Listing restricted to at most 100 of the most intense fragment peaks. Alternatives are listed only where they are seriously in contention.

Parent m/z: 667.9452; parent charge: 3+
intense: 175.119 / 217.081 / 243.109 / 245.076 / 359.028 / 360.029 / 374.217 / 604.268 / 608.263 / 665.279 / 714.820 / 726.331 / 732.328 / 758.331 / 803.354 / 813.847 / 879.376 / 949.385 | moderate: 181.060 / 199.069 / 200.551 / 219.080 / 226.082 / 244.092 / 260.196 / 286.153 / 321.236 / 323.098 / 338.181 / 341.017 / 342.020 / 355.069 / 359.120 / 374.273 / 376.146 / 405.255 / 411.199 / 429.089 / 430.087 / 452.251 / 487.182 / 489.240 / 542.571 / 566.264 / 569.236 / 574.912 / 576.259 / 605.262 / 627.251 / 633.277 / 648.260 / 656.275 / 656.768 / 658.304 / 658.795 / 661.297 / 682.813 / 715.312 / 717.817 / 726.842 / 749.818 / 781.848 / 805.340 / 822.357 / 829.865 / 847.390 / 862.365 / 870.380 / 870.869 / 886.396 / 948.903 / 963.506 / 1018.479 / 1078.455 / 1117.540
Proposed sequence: DENQSVNHQM[Oxidation]AQDDAQR [very high, 99%]
Mods: oxidation on M10; Chemical formula: C76H120N28O34S; Calculated monoisotopic mass: 2000.8242 Da; Bonds covered: 13 of 16; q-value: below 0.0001; From protein: Annexin (Anxa7, A0A8C2M2V3); Residues: 307-323; Taxon: Cricetulus griseus; Stretches of unproven order: D1-E2, Q9-M10, A15-Q16
Matched peaks: y1 +R at 175.119, y3 +AQ at 374.217, y4 +D at 489.240, y5 +D at 604.268, y6 +Q at 732.328, y7 +A at 803.354, y9 +QM[Oxidation] at 1078.455, y10^2 +H at 608.263, y11^2 +N at 665.279, y12^2 +V at 714.820, y13^2 +S at 758.331, y14^2 +Q at 822.357, y15^2 +N at 879.376, b2 +DE at 245.076, b3 +N at 359.120, b4 +Q at 487.182, y2-NH3 at 286.153, y6-NH3 at 715.312, y8-CH4SO at 886.396, y10-CH4SO^2 at 576.259, y11-H2O^2 at 656.275, y11-NH3^2 at 656.768, y12-CH4SO^2 at 682.813, y13-CH4SO^2 at 726.331, y13-NH3^2 at 749.818, y14-NH3^2 at 813.847, y15-H2O^2 at 870.380, y15-NH3^2 at 870.869, b11-NH3^2 at 627.251, a2 at 217.081, int(M[Oxidation]A) at 219.080, int(EN-H2O) at 226.082, int(NQ) at 243.109, int(EN) at 244.092

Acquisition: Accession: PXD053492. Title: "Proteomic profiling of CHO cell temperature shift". The sample is from Cricetulus griseus. Experimental condition: strain: CHO-K1 (monoclonal antibody producing); material: cells; medium: SFM-II; treatment: temperature shift to 31 °C. Digestion protease: trypsin. Peptides were fragmented with HCD and the spectra were recorded on Orbitrap Eclipse.